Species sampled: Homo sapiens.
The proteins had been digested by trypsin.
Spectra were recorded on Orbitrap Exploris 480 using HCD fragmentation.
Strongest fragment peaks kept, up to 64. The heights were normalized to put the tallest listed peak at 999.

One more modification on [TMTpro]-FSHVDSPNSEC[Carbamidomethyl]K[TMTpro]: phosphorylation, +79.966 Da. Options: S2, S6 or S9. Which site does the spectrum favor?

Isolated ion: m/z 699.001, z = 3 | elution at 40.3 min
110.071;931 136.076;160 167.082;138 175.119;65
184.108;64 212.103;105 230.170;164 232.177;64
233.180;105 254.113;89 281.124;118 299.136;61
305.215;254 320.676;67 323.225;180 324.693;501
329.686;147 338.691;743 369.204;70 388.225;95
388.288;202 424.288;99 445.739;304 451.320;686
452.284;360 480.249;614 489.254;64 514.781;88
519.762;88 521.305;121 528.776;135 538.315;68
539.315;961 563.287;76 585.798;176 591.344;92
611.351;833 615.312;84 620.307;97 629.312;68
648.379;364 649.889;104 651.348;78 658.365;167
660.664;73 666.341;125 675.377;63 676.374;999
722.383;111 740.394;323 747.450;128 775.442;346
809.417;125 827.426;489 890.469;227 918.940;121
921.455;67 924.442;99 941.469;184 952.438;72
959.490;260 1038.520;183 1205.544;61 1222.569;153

S6 carries the modification: [TMTpro]-FSHVDS[Phospho]PNSEC[Carbamidomethyl]K[TMTpro]. On the basis of y4 at 827.426, y5 at 941.469 and y6 at 1038.520, the site that fits is S6, not S9. Take b3^2+ at 338.691, b2 at 539.315 and b3 at 676.374: this evidence fits S6 and not S2.

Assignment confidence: confident, 99%
Annotated peaks:
676.374  b3
539.315  b2
110.071  H immonium
611.351  y2
338.691  b3^2+
451.320  y1
480.249  b6-H3PO4^2+
827.426  y4
648.379  a3
452.284  b1
775.442  b4
740.394  y3
445.739  b5^2+
959.490  b6-H3PO4
305.215  tag ion
890.469  b5
941.469  y5
1038.520  y6
585.798  b8-H3PO4^2+
658.365  b3-H2O
1222.569  y8-H3PO4
329.686  b3-H2O^2+
528.776  b7-H3PO4^2+
747.450  a4
666.341  parent-H3PO4^3+
809.417  y4-H2O
521.305  b2-H2O
281.124  internal-PNS-H2O
722.383  y3-H2O
212.103  internal-PN
924.442  y5-NH3
424.288  a1
388.225  b4^2+
519.762  y6^2+
629.312  b9-H3PO4^2+
184.108  internal-PN-CO
299.136  internal-PNS